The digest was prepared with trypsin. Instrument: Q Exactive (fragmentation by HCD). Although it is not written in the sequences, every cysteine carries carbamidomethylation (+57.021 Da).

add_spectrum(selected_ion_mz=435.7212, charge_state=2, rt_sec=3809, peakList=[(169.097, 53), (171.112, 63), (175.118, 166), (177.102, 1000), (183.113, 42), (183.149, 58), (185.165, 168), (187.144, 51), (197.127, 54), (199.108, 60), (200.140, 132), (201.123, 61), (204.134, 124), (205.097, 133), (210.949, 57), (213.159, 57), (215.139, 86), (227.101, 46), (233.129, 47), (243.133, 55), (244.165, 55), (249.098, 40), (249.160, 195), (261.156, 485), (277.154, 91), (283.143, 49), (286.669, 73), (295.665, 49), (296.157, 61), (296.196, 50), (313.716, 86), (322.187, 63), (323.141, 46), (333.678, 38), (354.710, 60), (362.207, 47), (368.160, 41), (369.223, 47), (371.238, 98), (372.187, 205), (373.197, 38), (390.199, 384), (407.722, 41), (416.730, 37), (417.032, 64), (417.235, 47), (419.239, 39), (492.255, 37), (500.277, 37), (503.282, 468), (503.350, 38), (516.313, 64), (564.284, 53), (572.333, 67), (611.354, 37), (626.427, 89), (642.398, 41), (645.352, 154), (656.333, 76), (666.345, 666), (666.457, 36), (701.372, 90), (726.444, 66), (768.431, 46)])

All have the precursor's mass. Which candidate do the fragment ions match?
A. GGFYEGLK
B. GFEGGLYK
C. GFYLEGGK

GFYLEGGK, listed as C. Matched b and y ions stand at 0 for A, 3 for B and 8 for C.

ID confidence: very strong
Labelled peaks:
a2+ 177.102
y6+ 666.345
y3+ 261.156
y5+ 503.282
y4+ 390.199
y4-H2O+ 372.187
YL-CO internal 249.160
b2+ 205.097
y2+ 204.134
YL internal 277.154
LE-CO internal 215.139
LE internal 243.133
b3+ 368.160
y6++ 333.678